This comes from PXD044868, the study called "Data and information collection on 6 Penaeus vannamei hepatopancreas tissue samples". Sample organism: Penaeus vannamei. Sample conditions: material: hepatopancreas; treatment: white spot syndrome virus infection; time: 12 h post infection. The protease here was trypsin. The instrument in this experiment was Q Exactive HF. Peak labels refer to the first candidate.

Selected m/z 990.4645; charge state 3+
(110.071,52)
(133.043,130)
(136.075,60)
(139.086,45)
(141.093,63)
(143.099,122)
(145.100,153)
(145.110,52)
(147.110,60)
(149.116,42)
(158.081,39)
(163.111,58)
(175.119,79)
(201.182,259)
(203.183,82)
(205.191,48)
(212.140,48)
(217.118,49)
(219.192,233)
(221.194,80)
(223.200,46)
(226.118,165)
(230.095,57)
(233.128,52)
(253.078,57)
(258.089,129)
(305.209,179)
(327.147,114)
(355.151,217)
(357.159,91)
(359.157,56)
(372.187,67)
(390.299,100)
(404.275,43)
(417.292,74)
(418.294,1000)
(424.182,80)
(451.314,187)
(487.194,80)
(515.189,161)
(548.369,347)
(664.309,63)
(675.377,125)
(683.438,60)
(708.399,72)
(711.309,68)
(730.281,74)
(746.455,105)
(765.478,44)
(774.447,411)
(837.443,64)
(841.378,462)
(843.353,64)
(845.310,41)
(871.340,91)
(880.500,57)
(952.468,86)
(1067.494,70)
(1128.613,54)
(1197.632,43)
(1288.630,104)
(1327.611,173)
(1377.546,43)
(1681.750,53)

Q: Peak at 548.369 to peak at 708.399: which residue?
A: Difference 160.030, in line with cysteine (C) with carbamidomethylation (residue mass 160.031).

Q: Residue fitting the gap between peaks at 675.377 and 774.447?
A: Spacing 99.070 -> valine (V), residue mass 99.068.

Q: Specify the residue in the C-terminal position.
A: K, lysine.

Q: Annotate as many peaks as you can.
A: y1 +K[iTRAQ8plex] at 451.31, y2 +P at 548.37, y3 +C[Carbamidomethyl] at 708.40, y4 +E at 837.44, y5 +D at 952.47, y6 +D at 1067.49, y8 +PY at 1327.61, y8++ at 664.31, y11 +PPC[Carbamidomethyl] at 1681.75, y11++ at 841.38, b1 +[iTRAQ8plex]-L at 418.29, b3 +PC[Carbamidomethyl] at 675.38, b4 +V at 774.45, b8 at 1288.63, a1 at 390.30, a4 at 746.46, int PQ at 226.12, int PC[Carbamidomethyl]-CO at 230.10, int PC[Carbamidomethyl] at 258.09, int PC[Carbamidomethyl]V at 357.16, int PQEC[Carbamidomethyl] at 515.19, int PC[Carbamidomethyl]VPQE at 711.31, int PPC[Carbamidomethyl]PYD at 730.28, immonium C(cam) at 133.04, immonium Y at 136.08, cleaved tag at 305.21

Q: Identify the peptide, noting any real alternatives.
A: [iTRAQ8plex]-LPC[Carbamidomethyl]VPQEC[Carbamidomethyl]PPC[Carbamidomethyl]PYDDEC[Carbamidomethyl]PK[iTRAQ8plex]
P(correct): 0.99

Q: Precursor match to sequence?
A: +0.9 ppm, based on a calculated m/z of 990.4636.

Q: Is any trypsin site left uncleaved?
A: Missed sites: 0.